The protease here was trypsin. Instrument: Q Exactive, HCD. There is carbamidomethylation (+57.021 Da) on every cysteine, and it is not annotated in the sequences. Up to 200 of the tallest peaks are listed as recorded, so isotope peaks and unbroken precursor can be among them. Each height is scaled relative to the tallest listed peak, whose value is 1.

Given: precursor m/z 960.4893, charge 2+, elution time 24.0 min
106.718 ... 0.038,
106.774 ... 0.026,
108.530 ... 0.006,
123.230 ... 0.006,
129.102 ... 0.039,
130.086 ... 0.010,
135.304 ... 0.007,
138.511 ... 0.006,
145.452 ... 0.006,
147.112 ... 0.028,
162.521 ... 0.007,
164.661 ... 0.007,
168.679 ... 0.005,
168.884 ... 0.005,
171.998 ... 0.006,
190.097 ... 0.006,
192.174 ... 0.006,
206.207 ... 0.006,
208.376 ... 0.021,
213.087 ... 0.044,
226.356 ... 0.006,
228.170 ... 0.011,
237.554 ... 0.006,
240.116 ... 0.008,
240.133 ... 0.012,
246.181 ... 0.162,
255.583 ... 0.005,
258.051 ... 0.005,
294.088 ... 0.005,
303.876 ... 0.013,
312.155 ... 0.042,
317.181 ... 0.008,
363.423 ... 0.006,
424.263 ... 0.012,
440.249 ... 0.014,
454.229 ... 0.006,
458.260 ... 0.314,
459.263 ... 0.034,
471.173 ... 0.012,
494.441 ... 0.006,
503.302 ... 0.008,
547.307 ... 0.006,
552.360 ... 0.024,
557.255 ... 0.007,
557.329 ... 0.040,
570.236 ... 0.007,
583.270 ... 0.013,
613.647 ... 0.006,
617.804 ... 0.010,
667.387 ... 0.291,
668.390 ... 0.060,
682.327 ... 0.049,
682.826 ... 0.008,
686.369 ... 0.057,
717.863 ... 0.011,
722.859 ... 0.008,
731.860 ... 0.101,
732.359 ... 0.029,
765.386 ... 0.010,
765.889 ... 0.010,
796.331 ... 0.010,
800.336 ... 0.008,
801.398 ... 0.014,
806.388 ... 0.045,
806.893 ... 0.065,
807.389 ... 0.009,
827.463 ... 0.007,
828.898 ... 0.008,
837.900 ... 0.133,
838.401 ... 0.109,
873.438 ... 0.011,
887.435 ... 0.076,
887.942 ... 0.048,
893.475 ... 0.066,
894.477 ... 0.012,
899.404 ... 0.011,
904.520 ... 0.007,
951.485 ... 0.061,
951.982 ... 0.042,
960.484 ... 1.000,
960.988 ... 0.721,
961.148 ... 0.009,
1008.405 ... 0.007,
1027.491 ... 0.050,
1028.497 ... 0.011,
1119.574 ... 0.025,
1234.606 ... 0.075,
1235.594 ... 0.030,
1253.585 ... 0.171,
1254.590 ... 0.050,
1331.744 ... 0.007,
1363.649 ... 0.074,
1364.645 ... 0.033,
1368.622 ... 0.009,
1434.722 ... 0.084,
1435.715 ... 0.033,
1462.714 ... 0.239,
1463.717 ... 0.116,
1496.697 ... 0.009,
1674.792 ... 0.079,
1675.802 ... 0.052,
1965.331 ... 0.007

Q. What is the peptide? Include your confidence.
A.
* GPLRKDPEPEDEVPDVK | near certain, 99%

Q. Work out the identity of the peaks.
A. 129.10 is y1-H2O, 130.09 is y1-NH3, 147.11 is y1, 213.09 is int DP, 228.17 is y2-H2O, 246.18 is y2, 312.16 is int VPD, 424.26 is b4, 440.25 is y4-H2O, 458.26 is y4, 459.26 is y4 M+1, 471.17 is int EPED, 552.36 is b5, 557.33 is y5, 570.24 is int PEDEV, 617.80 is b11²⁺, 667.39 is b6, 668.39 is b6 M+1, 682.33 is b12²⁺, 682.83 is b12²⁺ M+1, 686.37 is y6, 722.86 is b13-H2O²⁺, 731.86 is b13²⁺, 732.36 is b13²⁺ M+1, 801.40 is y7, 828.90 is b15-H2O²⁺, 837.90 is b15²⁺, 838.40 is b15²⁺ M+1, 887.44 is b16²⁺, 887.94 is b16²⁺ M+1, 893.48 is b8, 894.48 is b8 M+1, 951.49 is precursor-H2O²⁺, 951.98 is precursor-H2O²⁺ M+1, 960.48 is precursor²⁺, 960.99 is precursor²⁺ M+1, 1027.49 is y9, 1028.50 is y9 M+1, 1119.57 is b10, 1234.61 is b11, 1253.59 is y11, 1254.59 is y11 M+1, 1363.65 is b12, 1364.65 is b12 M+1, 1368.62 is y12, 1434.72 is a13, 1435.72 is a13 M+1, 1462.71 is b13, 1463.72 is b13 M+1, 1496.70 is y13, 1674.79 is b15, 1675.80 is b15 M+1

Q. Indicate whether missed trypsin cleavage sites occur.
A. Count: 2. Location: after R4 and K5.

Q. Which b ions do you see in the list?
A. b4, b5, b6, b8, b10, b11, b12, b13, b15 and b16.